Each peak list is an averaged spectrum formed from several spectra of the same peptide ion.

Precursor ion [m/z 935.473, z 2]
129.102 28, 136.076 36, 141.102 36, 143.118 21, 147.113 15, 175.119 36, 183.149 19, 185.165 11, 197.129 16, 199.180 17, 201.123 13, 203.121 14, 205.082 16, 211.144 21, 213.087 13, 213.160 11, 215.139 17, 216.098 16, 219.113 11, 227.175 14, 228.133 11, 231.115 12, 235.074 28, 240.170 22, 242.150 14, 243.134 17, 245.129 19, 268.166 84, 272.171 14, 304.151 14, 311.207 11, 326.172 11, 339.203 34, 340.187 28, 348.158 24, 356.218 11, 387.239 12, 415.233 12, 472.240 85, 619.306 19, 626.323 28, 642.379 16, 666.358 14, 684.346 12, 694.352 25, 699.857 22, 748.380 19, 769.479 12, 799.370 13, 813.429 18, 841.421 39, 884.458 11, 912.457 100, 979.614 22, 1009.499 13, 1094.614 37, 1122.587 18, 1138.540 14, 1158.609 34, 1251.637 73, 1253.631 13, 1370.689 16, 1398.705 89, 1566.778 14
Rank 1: LDGASLHFAPLEFPAVAD
Reliability: 99%
Modified residues: none; Intensity explained: 60%; Backbone bonds with an ion: 8 of 17
Peaks accounted for: 183.149 int(PL-CO), 201.123 a2+, 205.082 y2+, 211.144 int(PL), 215.139 int(LE-CO), 216.098 int(GAS), 219.113 int(FA), 242.150 int(AVA), 243.134 int(LE), 245.129 int(FP), 268.166 int(PAV), 304.151 y3+, 339.203 int(PAVA), 340.187 int(PLE), 415.233 int(FPAV), 472.240 y5+, 619.306 y6+, 626.323 b12++, 666.358 a7+, 694.352 b7+, 699.857 b13++, 813.429 a8+, 841.421 b8+, 884.458 a9+, 912.457 b9+, 1094.614 a11+, 1122.587 b11+, 1251.637 b12+, 1398.705 b13+

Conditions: The sample was sourced from Escherichia coli. The technique used to fragment the peptides was HCD.